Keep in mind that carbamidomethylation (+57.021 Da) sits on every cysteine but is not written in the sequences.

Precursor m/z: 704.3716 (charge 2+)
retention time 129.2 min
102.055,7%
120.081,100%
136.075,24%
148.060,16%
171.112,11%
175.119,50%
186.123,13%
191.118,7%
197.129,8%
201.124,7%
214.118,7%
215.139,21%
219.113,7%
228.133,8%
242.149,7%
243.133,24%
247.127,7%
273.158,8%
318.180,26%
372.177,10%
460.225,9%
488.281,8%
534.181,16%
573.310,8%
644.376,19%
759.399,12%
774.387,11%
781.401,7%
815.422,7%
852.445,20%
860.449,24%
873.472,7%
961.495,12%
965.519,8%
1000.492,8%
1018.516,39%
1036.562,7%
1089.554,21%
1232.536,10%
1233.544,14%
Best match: LEEALATYAQ(+0.98)AVK (confidence 0.75) / other (confidence 0.25)
Assignments:
| m/z | ion |
|---|---|
| 102.055 | immonium E |
| 136.075 | immonium Y |
| 215.139 | a2 |
| 243.133 | b2 |
| 372.177 | b3 |
| 781.401 | y7 |
| 852.445 | y8 |
| 965.519 | y9 |
| 1036.562 | y10 |

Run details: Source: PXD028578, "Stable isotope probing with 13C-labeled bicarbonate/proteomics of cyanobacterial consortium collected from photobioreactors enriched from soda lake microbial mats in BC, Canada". Cell pellets lysed in SDT buffer with bead beating and heating; FASP tryptic digestion; nanoLC on 50 cm PepMap C18 column, 260 min gradient, Q Exactive Plus Orbitrap; 13C/12C of peptides by Calis-p. The sample: organism: cyanobacterial consortium (Candidatus Phormidium alkaliphilum with heterotrophic bacteria); material: cell pellet; treatment: 13C-bicarbonate (2% 13C); setting: stirred photobioreactor, 16:8 h light:dark. The protease used was trypsin. Frag. method: HCD.